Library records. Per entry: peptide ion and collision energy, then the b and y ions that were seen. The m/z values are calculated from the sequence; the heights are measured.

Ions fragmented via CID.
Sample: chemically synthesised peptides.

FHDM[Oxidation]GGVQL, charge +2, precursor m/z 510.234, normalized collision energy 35
260.160 117 y2
274.102 1 b4²⁺
285.135 27 b2
302.613 1 b5²⁺
331.124 9 b6²⁺
359.229 16 y3
380.658 280 b7²⁺
400.162 14 b3
416.250 6 y4
436.700 132 y8²⁺
444.687 999 b8²⁺
473.272 19 y5
547.197 36 b4
604.218 20 b5
620.307 8 y6
661.240 77 b6
735.334 18 y7
760.308 456 b7
872.393 3 y8
888.367 200 b8

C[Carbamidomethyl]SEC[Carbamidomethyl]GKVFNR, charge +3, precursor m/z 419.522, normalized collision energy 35
145.085 5 y2²⁺
175.119 166 y1
218.619 55 y3²⁺
248.070 70 b2
268.153 175 y4²⁺
289.162 207 y2
332.200 137 y5²⁺
360.711 324 y6²⁺
361.633 230 b6²⁺
377.113 270 b3
411.168 279 b7²⁺
436.230 785 y3
440.727 729 y7²⁺
505.248 616 y8²⁺
535.299 398 y4
537.143 49 b4
541.723 147 b9²⁺
548.764 999 y9²⁺
594.165 84 b5
663.394 32 y5
720.415 28 y6
722.260 132 b6
821.328 5 b7

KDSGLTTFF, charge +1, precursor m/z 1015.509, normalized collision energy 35
313.155 23 y2
331.161 14 b3
388.183 10 b4
414.202 32 y3
501.267 152 b5
515.250 22 y4
602.314 144 b6
628.334 7 y5
685.356 173 y6
703.362 273 b7
772.388 70 y7
850.430 999 b8
887.415 41 y8

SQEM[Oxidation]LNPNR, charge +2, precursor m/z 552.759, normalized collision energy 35
175.119 17 y1
216.098 127 b2
289.162 23 y2
307.174 1 y5²⁺
345.140 63 b3
380.692 6 y6²⁺
386.215 999 y3
445.213 67 y7²⁺
492.176 89 b4
500.258 441 y4
509.243 30 y8²⁺
605.260 204 b5
613.342 148 y5
719.303 439 b6
760.377 157 y6
816.356 18 b7
889.420 461 y7
930.399 29 b8
1017.478 1 y8

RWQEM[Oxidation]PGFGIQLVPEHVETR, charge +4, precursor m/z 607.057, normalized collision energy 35
172.097 2 b2²⁺
175.119 11 y1
203.108 3 y3²⁺
214.450 82 y5³⁺
236.127 3 b3²⁺
252.642 1 y4²⁺
257.465 9 y6³⁺
276.167 66 y2
321.172 20 y5²⁺
322.838 15 y8³⁺
343.188 63 b2
374.166 295 b5²⁺
385.693 17 y6²⁺
403.219 115 y10³⁺
405.209 56 y3
422.692 53 b6²⁺
434.220 319 y7²⁺
440.914 72 y11³⁺
451.203 141 b7²⁺
459.921 120 y12³⁺
471.246 158 b3
483.754 194 y8²⁺
504.278 47 y4
524.737 404 b8²⁺
527.951 72 y14³⁺
540.296 295 y9²⁺
553.248 137 b9²⁺
560.302 687 y15³⁺
600.289 204 b4
641.317 45 b16³⁺
641.337 45 y5
652.328 40 y17³⁺
660.867 92 y11²⁺
673.819 202 b11²⁺
689.378 661 y12²⁺
695.014 38 y18³⁺
717.354 61 b18³⁺
730.361 187 b12²⁺
747.324 317 b5
751.037 43 b19³⁺
757.041 39 y19³⁺
762.912 180 y13²⁺
770.379 56 y6
779.895 187 b13²⁺
791.423 145 y14²⁺
828.422 19 b14²⁺
839.949 999 y15²⁺
844.377 22 b6
867.432 127 y7
892.943 4 b15²⁺
901.398 50 b7
913.467 28 y16²⁺
961.473 7 b16²⁺
966.500 22 y8
1011.007 3 b17²⁺
1042.017 4 y18²⁺
1048.467 36 b8
1079.584 1 y9
1105.488 28 b9
1218.572 18 b10
1459.715 2 b12

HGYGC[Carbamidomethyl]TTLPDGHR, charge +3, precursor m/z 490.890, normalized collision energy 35
156.593 8 y2²⁺
175.119 47 y1
185.103 26 y3²⁺
195.088 32 b2
208.090 4 b4²⁺
288.105 31 b5²⁺
291.143 436 y5²⁺
312.178 8 y2
338.629 68 b6²⁺
347.685 78 y6²⁺
358.151 34 b3
369.199 135 y3
389.153 71 b7²⁺
398.209 36 y7²⁺
415.172 50 b4
445.695 51 b8²⁺
448.733 53 y8²⁺
484.226 392 y4
494.221 2 b9²⁺
557.259 14 y10²⁺
575.203 29 b5
580.245 24 b11²⁺
581.279 999 y5
648.775 20 b12²⁺
667.301 31 y12²⁺
676.251 25 b6
694.363 87 y6
777.298 171 b7
795.411 20 y7
890.383 157 b8
896.458 2 y8
1056.489 2 y9
1102.462 2 b10

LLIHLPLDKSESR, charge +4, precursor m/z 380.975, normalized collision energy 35
175.119 1 y1
196.100 1 y3²⁺
202.778 1 y5³⁺
227.175 59 b2
239.163 8 b4²⁺
239.616 8 y4²⁺
241.121 1 y6³⁺
262.151 14 y2
278.815 1 y7³⁺
295.705 27 b5²⁺
303.664 5 y5²⁺
311.166 124 y8³⁺
340.259 1 b3
344.231 2 b6²⁺
348.861 33 y9³⁺
361.177 6 y6²⁺
391.194 2 y3
394.547 54 y10³⁺
400.773 2 b7²⁺
417.719 11 y7²⁺
420.583 2 b11³⁺
432.242 999 y11³⁺
449.594 5 b12³⁺
458.287 3 b8²⁺
466.246 160 y8²⁺
469.937 311 y12³⁺
477.318 51 b4
478.226 20 y4
522.334 1 b9²⁺
522.788 57 y9²⁺
565.850 1 b10²⁺
590.402 16 b5
591.317 29 y10²⁺
606.321 1 y5
630.372 1 b11²⁺
687.455 1 b6
704.401 1 y12²⁺
721.348 2 y6
800.539 1 b7
834.432 1 y7
915.566 1 b8
931.484 1 y8

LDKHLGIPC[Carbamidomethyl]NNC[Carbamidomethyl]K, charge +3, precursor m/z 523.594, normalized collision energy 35
147.113 1 y1
154.075 1 y2²⁺
179.110 1 b3²⁺
211.097 2 y3²⁺
229.118 27 b2
268.118 2 y4²⁺
304.182 9 b5²⁺
307.143 5 y2
332.692 13 b6²⁺
348.134 3 y5²⁺
357.213 6 b3
389.235 227 b7²⁺
396.660 999 y6²⁺
421.186 14 y3
437.761 14 b8²⁺
453.202 22 y7²⁺
481.713 13 y8²⁺
494.272 12 b4
517.776 6 b9²⁺
535.229 29 y4
538.255 13 y9²⁺
574.798 6 b10²⁺
606.784 19 y10²⁺
607.356 40 b5
631.819 6 b11²⁺
664.378 93 b6
670.832 72 y11²⁺
695.260 49 y5
711.834 18 b12²⁺
728.345 37 y12²⁺
777.462 278 b7
792.313 354 y6
874.515 2 b8
905.397 3 y7
962.418 9 y8
1034.545 1 b9
1075.502 1 y9
1148.588 1 b10
1212.561 1 y10